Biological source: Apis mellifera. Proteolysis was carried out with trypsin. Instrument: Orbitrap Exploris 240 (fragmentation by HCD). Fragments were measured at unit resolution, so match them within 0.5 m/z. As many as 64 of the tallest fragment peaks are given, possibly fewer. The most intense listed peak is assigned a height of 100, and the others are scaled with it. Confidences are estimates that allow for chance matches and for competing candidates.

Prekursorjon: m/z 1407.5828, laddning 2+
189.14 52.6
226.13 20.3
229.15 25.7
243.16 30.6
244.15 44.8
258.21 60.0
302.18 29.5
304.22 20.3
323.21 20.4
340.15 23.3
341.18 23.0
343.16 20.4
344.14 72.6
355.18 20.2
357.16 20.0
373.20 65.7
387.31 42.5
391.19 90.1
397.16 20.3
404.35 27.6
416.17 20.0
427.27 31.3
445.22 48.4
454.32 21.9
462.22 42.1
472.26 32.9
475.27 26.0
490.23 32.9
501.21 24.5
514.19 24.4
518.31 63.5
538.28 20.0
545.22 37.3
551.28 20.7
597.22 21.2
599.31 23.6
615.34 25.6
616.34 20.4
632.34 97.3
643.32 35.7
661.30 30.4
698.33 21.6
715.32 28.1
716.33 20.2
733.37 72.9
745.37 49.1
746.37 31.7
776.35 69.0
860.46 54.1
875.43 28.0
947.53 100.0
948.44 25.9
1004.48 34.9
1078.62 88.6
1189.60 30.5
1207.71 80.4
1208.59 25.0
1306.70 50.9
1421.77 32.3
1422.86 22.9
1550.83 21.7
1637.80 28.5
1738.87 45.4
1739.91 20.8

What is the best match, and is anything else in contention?
STSDVNEPMDTSEDVEMSDINNQEK
Confidence in the match: 0.99

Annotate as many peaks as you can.
947.53 y8, 632.34 y5, 391.19 b4, 1078.62 y9, 1207.71 y10, 733.37 b7, 373.20 b4-H2O, 518.31 y4, 258.21 b3-H2O or y2-H2O, 860.46 y7, 189.14 b2, 1306.70 y11, 745.37 y6, 1738.87 y15, 462.22 a5, 490.23 b5, 472.26 b5-H2O, 1421.77 y12, 1189.60 y10-H2O, 1637.80 y14, 715.32 b7-H2O, 404.35 y3, 948.44 y8 isotope, 615.34 y5-NH3, 1208.59 y10 isotope, 501.21 y4-NH3, 1422.86 y12 isotope, 1550.83 y13, 1739.91 y15 isotope

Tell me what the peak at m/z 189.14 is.
The peak at m/z 189.14 is b2: the first 2 residues (ST), charge 1+.